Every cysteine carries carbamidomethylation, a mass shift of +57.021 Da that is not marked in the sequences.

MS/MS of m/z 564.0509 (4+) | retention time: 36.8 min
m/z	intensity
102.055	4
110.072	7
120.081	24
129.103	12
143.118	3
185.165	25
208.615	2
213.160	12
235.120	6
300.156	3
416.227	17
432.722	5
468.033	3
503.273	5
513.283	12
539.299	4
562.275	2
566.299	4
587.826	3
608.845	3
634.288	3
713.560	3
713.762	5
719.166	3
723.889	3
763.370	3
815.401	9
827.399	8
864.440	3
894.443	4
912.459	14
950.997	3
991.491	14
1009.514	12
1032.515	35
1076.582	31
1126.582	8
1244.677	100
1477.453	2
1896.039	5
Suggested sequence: LVSSKPQAHGAPAPPSGSAPHFL
Estimated confidence: 90%
Alternative assignments: -
Formula: C102H157N29O29 | Calculated mass: 2252.1702 Da | Cleavages seen: 8 of 22 | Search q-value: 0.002 | Observed mass: 2252.174 Da
Peaks accounted for:
416.227: y3+
208.615: y3++
513.283: y4+
815.401: y8+
912.459: y9+
1009.514: y10+
213.160: b2+
503.273: b10++
1076.582: b11+
1244.677: b13+
894.443: y9-H2O+
991.491: y10-H2O+
185.165: a2+
235.120: internal PH
562.275: internal PQAHGA
110.072: imm H
120.081: imm F

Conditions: Sample from Homo sapiens. Experimental condition: material: blood plasma; extract: acetonitrile precipitation and HLB solid-phase extraction (peptides). Protease: none. The peptides were measured on Q Exactive.